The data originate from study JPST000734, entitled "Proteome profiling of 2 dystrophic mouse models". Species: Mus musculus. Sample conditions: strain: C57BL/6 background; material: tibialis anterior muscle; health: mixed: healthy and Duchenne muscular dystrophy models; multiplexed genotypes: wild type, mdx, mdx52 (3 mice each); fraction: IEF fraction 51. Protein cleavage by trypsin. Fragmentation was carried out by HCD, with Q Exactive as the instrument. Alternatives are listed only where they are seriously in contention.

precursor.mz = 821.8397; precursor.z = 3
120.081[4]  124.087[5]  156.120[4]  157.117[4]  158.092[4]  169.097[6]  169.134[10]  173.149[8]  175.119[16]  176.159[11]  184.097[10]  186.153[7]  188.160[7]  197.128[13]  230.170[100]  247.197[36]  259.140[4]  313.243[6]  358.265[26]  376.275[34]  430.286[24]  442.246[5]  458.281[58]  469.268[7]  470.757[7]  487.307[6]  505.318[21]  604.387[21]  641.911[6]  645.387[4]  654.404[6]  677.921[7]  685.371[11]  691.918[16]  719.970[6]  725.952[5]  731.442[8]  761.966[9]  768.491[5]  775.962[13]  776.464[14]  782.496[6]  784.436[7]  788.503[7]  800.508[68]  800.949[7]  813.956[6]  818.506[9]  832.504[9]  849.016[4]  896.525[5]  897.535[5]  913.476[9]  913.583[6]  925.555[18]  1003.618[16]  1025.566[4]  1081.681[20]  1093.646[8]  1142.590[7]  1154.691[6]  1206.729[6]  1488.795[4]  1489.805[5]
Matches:
1. [TMT6plex]-K[Succinyl]PVIEEK[TMT6plex]PAIPVVEK[TMT6plex] - 0.90
Monoisotopic mass: 2462.4968 Da
Cleavages seen: 11 of 14
From protein: Titin (Ttn, A2ASS6)
Residues: 12441-12455
Protein's organism: Mus musculus
Annotated peaks: 376.275 [y1] | 505.318 [y2] | 604.387 [y3] | 800.508 [y5] | 913.583 [y6] | 1081.681 [y8] | 719.970 [y9++] | 849.016 [y11++] | 1003.618 [y14++] | 458.281 [b1] | 654.404 [b3] | 896.525 [b5] | 1025.566 [b6] | 691.918 [b7++] | 775.962 [b9++] | 832.504 [b10++] | 358.265 [y1-H2O] | 487.307 [y2-H2O] | 782.496 [y5-H2O] | 731.442 [b8-H2O++] | 430.286 [a1] | 169.097 [internal PA] | 169.134 [internal PV-CO] | 197.128 [internal PV] | 925.555 [internal PVIEEK[TMT6plex]] | 230.170 [cleaved tag] | 776.464 [b9++ isotope] | 897.535 [b5 isotope]